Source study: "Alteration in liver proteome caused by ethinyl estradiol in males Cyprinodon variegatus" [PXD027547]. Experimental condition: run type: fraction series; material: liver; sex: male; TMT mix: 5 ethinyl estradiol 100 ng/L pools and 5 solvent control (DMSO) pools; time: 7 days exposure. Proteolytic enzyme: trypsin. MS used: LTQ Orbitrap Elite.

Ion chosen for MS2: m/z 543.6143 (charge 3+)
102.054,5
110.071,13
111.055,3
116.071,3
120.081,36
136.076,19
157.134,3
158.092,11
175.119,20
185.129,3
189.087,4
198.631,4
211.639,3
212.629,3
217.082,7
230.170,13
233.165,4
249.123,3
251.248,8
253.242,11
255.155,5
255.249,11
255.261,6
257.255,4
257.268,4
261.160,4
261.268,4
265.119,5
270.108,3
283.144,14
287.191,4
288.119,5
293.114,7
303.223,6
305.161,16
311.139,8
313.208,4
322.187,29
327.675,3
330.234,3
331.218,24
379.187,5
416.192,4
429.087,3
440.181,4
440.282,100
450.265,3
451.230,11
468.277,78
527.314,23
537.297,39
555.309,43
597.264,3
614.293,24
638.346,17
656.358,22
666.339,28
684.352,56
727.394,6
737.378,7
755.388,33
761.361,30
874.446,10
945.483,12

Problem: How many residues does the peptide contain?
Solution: 11 residues in total.

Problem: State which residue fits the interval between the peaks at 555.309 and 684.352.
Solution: The spacing of 129.043 matches glutamate (E), whose residue mass is 129.043.

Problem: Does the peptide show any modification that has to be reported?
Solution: Yes, record a TMT 6/10/11-plex tag on the N-terminus.

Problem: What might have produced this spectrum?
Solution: [TMT6plex]-THSEALFYEFR
Estimated probability: 0.99

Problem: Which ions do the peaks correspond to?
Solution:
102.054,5 [imm E]
110.071,13 [imm H]
111.055,3 [?]
116.071,3 [?]
120.081,36 [imm F]
136.076,19 [imm Y]
157.134,3 [int. AL-CO]
158.092,11 [y1-NH3]
175.119,20 [y1]
185.129,3 [int. AL]
189.087,4 [int. SE-CO]
198.631,4 [?]
211.639,3 [?]
212.629,3 [?]
217.082,7 [int. SE]
230.170,13 [whole tag]
233.165,4 [int. LF-CO]
249.123,3 [?]
251.248,8 [?]
253.242,11 [?]
255.155,5 [?]
255.249,11 [?]
255.261,6 [?]
257.255,4 [?]
257.268,4 [?]
261.160,4 [int. LF]
261.268,4 [?]
265.119,5 [int. YE-CO]
270.108,3 [int. SEA-H2O]
283.144,14 [int. FY-CO]
287.191,4 [?]
288.119,5 [int. SEA]
293.114,7 [int. YE]
303.223,6 [a1]
305.161,16 [y2-NH3]
311.139,8 [int. FY]
313.208,4 [?]
322.187,29 [y2]
327.675,3 [?]
330.234,3 [?]
331.218,24 [b1]
379.187,5 [?]
416.192,4 [?]
429.087,3 [?]
440.181,4 [int. FYE]
440.282,100 [a2]
450.265,3 [b2-H2O]
451.230,11 [y3]
468.277,78 [b2]
527.314,23 [a3]
537.297,39 [b3-H2O]
555.309,43 [b3]
597.264,3 [y4-NH3]
614.293,24 [y4]
638.346,17 [?]
656.358,22 [a4]
666.339,28 [b4-H2O]
684.352,56 [b4]
727.394,6 [a5]
737.378,7 [b5-H2O]
755.388,33 [b5]
761.361,30 [y5]
874.446,10 [y6]
945.483,12 [y7]

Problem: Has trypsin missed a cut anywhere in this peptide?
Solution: Missed cleavages: none.